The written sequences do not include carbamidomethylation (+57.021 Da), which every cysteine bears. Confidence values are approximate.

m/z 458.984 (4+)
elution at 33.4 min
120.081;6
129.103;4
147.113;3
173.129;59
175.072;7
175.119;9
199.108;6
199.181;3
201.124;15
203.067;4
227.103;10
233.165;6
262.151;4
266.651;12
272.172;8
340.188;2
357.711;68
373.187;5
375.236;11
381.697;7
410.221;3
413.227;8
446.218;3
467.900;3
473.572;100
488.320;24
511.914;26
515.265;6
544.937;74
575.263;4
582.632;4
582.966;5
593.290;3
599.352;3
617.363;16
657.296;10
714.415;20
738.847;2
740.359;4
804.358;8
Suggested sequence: SLVDIREEETEGGSRR - 99%
Calculated monoisotopic mass: 1831.9024 Da
Share of listed intensity explained: 57%
Precursor neutral mass: 1831.907 Da
Order taken from the database: I5-R6, T10-E11, G12-R15
Matched peaks:
y1 175.119
y5++ 266.651
y7++ 381.697
y8++ 446.218
y10++ 575.263
y12+++ 473.572
y13+++ 511.914
y14+++ 544.937
y15+++ 582.632
b2 201.124
y5-NH3 515.265
y7-NH3++ 373.187
a2 173.129
y15+++ isotope 582.966

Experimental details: Taxon: Homo sapiens. Fragmentation technique: HCD.